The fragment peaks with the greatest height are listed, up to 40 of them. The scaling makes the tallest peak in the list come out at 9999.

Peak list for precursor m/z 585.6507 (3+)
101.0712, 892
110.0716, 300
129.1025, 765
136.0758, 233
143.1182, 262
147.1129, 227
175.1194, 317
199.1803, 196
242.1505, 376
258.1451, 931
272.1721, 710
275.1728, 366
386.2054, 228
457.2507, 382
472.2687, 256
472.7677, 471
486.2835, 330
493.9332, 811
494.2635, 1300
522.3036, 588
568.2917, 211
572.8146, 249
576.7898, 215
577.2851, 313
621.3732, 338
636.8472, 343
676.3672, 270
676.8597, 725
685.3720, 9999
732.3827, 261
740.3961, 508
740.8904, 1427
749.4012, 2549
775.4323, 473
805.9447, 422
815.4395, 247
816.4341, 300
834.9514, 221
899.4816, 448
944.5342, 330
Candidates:
* SGIQPQTREHVFLSR	almost certain
Formula: C76H123N25O23
Share of listed intensity explained: 69%
Backbone bonds with an ion: 8 of 14
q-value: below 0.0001
Organism: Methanococcus maripaludis
Fragment assignments:
101.0712: imm(Q)
110.0716: imm(H)
175.1194: y(1)
242.1505: int(IQ)
258.1451: b(3)
386.2054: b(4)
522.3036: y(4)
572.8146: y(9)++
621.3732: y(5)
636.8472: y(10)++
676.3672: y(11)-H2O++
676.8597: y(11)-NH3++
685.3720: y(11)++
740.3961: y(12)-H2O++
740.8904: y(12)-NH3++
749.4012: y(12)++
805.9447: y(13)++

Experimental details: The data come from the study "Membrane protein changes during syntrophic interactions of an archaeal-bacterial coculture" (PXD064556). The study's record names Nitratidesulfovibrio vulgaris str. Hildenborough and Methanococcus maripaludis S2. Sample conditions: treatment: monoculture; material: whole cells; medium: CCMA medium, anaerobic, 37 °C; time: stationary phase. Protein digestion was performed with trypsin. MS instrument: Orbitrap Exploris 480 | fragmentation: HCD.